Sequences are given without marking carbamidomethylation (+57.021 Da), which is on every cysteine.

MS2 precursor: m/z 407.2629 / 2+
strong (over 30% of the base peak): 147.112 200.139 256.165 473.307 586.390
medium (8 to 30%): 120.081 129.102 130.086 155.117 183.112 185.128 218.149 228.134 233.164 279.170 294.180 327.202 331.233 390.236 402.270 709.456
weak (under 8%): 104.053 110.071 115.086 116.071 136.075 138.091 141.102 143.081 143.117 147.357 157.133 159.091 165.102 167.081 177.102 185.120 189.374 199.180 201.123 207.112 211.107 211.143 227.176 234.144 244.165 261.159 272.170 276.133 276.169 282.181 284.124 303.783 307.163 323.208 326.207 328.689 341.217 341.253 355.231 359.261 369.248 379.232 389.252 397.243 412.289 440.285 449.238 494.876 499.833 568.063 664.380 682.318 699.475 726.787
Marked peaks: 147.112 is y1, 218.149 is y2, 331.233 is y3, 402.270 is y4, 473.307 is y5, 586.390 is y6, 699.475 is y7, 228.134 is b2, 341.217 is b3, 129.102 is y1-H2O, 130.086 is y1-NH3, 201.123 is y2-NH3, 211.107 is b2-NH3, 323.208 is b3-H2O, 200.139 is a2, 115.086 is int. AA-CO, 143.081 is int. AA, 157.133 is int. IA-CO, 185.128 is int. IA, 199.180 is int. LI-CO, 227.176 is int. LI, 256.165 is int. IAA, 327.202 is int. AALA, 369.248 is int. LIAA
Possible sequences: {"NLIAALAK": 0.99}
Chemical formula: C37H68N10O10; Monoisotopic mass: 812.5120 Da; Precursor error: -0.9 ppm; Intensity explained: 66%; Bonds covered: 7 of 7; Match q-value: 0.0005; Protein: Uncharacterized protein LOC116305028 (LOC116305028, A0A6P8IUU8); Precursor neutral mass: 812.511 Da; Order not fixed by the main ion series: none

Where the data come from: In terms of species, the sample is from Actinia fragacea. Recorded for this sample: extract: SDT buffer protein extract, trypsin digest. Digestion enzyme: trypsin. Fragment spectra were generated by HCD and measured on Q Exactive HF.